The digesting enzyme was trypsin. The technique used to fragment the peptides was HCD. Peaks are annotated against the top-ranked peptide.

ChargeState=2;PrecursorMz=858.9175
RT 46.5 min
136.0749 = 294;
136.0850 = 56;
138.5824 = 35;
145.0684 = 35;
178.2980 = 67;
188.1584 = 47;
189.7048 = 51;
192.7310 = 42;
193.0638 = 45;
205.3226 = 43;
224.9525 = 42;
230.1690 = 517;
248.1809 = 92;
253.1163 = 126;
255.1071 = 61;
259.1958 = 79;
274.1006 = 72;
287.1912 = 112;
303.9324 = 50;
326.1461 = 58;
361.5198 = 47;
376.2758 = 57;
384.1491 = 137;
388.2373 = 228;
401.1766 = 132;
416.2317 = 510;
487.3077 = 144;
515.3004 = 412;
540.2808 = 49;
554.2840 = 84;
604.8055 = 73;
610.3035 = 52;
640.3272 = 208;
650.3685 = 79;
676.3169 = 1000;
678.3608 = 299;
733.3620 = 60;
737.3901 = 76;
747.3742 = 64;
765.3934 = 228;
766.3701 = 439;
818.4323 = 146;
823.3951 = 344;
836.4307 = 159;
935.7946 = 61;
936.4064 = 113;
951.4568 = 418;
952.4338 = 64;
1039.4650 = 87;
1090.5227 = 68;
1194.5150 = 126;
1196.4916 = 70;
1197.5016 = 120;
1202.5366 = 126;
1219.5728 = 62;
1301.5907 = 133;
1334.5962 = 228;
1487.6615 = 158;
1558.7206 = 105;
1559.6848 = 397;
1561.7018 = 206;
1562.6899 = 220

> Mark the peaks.
253.1163 -> y2+ +YA; 766.3701 -> y6+; 952.4338 -> y8+ +AD; 1039.4650 -> y9+ +S; 1202.5366 -> y10+ +Y; 1301.5907 -> y11+ +V; 287.1912 -> b1+ +[TMT6plex]-G; 416.2317 -> b2+ +E; 515.3004 -> b3+ +V; 678.3608 -> b4+ +Y; 765.3934 -> b5+ +S; 836.4307 -> b6+ +A; 951.4568 -> b7+ +D; 554.2840 -> b8++ +R; 676.3169 -> b10++ +ED; 1090.5227 -> b8-NH3+; 1219.5728 -> b9-NH3+; 1334.5962 -> b10-NH3+; 259.1958 -> a1+; 388.2373 -> a2+; 487.3077 -> a3+; 650.3685 -> a4+; 274.1006 -> int SAD; 401.1766 -> int DRE; 136.0749 -> Imm-Y; 230.1690 -> tag ion

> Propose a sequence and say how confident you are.
[TMT6plex]-GEVYSADREDLYA (confidence 99%)

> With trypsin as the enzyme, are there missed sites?
The missed-cleavage count is 1, with no cut after R8.

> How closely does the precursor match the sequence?
Referenced to the computed m/z of 858.9175, the error is -0.1 ppm.

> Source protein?
Pre-mRNA-processing-splicing factor 8 (PRPF8, Q6P2Q9, Homo sapiens), residues 2323 to 2335; number of other genes with the same peptide: 1.